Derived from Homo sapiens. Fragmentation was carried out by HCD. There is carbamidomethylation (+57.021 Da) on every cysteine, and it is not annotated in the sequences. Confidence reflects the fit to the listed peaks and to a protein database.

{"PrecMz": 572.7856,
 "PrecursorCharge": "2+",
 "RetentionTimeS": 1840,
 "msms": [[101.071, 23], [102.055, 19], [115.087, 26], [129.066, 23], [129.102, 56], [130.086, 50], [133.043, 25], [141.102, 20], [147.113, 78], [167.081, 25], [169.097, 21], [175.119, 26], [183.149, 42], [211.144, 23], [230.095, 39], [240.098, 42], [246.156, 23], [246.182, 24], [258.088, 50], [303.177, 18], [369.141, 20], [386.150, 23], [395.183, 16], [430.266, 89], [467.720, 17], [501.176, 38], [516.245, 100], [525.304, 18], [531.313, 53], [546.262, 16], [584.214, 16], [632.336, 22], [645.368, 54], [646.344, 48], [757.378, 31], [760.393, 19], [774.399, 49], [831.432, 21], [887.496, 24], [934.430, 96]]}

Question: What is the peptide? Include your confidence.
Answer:
- LPCQDTPSVK (confidence 99%)

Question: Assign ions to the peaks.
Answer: 101.071 immonium Q; 129.102 y1-H2O; 130.086 y1-NH3; 133.043 immonium C(cam); 147.113 y1; 183.149 a2; 211.144 b2; 246.182 y2; 386.150 int PCQ; 430.266 y4; 467.720 y8²⁺; 501.176 int PCQD; 516.245 y9²⁺; 531.313 y5; 646.344 y6; 757.378 y7-NH3; 774.399 y7; 934.430 y8

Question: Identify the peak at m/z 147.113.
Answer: Assignment for m/z 147.113: y1, i.e. the last residue (K), charge 1+.

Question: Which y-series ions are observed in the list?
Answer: y1, y2, y4, y5, y6, y7, y8 and y9.